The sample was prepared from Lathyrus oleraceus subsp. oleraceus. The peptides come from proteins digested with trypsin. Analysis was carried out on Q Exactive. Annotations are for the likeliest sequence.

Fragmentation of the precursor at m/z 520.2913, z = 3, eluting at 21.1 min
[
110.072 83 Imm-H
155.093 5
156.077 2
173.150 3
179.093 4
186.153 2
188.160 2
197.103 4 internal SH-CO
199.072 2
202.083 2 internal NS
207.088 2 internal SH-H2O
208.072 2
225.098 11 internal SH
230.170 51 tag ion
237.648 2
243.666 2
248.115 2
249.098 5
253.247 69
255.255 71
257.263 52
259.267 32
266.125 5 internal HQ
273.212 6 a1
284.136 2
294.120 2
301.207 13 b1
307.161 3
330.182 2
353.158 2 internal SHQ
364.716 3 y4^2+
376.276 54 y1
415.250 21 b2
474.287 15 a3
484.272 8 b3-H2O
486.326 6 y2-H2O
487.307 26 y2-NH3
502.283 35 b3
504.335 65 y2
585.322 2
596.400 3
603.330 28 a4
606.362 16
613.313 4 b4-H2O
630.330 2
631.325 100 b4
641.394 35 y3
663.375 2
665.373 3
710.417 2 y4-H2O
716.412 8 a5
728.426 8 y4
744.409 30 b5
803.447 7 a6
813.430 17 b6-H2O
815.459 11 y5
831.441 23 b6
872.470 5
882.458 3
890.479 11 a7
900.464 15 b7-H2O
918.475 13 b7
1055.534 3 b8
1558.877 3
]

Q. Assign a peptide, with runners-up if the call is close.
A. [TMT6plex]-ANSELSSHQK[TMT6plex]
Probability: 99%
Could also be: nothing close

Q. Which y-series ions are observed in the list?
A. y1, y2, y3, y4 and y5.

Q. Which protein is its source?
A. Proteasome subunit alpha type-6 (KIW84_060180, A0A9D4W288, Pisum sativum), residues 82 to 91.

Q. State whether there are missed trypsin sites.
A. Zero.